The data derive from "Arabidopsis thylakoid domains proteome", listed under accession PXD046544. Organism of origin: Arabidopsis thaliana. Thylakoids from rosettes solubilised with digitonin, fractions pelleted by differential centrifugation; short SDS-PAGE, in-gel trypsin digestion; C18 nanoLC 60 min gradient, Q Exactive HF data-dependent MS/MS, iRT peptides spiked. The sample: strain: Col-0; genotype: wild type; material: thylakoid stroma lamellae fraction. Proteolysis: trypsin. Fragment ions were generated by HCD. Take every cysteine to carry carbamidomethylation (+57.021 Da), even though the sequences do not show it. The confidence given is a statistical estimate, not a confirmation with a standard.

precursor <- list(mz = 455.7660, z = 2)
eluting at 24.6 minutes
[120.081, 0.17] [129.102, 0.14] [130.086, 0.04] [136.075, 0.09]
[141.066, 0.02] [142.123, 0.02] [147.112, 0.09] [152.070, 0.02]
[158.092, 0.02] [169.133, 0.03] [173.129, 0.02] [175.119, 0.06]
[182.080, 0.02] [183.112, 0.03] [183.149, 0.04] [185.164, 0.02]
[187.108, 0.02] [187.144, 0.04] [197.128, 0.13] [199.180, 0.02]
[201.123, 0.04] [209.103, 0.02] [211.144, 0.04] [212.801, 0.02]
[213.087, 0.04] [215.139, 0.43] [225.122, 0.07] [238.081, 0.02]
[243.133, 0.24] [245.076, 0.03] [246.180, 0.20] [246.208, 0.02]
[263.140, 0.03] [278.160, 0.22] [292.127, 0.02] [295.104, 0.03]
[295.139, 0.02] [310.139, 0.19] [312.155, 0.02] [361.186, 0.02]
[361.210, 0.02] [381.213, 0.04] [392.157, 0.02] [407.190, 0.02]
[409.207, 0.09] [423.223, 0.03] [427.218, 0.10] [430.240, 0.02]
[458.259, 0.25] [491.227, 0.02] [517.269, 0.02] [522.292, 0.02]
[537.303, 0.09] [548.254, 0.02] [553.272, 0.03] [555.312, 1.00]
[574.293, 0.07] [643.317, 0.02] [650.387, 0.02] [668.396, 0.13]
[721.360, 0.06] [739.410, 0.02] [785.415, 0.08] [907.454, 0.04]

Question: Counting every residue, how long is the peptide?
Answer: 8 residues.

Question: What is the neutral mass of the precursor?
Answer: By the relation M = (m/z − 1.00728) × 2, M is 909.517 Da.

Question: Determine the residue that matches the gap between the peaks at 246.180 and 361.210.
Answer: The step is 115.030; aspartate (D) has residue mass 115.027 and matches it.

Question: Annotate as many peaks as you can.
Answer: 129.102 (y1-H2O), 130.086 (y1-NH3), 147.112 (y1), 183.149 (int(LP-CO)), 211.144 (int(LP)), 213.087 (int(PD)), 215.139 (a2), 225.122 (b2-H2O), 243.133 (b2), 246.180 (y2), 278.160 (y5^2), 310.139 (int(PPD)), 312.155 (int(PDV)), 361.210 (y3), 409.207 (int(PPDV)), 423.223 (int(LPPD)), 458.259 (y4), 537.303 (y5-H2O), 555.312 (y5), 650.387 (y6-H2O), 668.396 (y6)

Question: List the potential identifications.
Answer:
  ELLPPDVK (99%)

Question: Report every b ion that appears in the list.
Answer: b2.

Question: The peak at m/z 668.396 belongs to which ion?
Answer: The peak at m/z 668.396 is assigned to y6, which represents the last 6 residues (LPPDVK), charge 1+.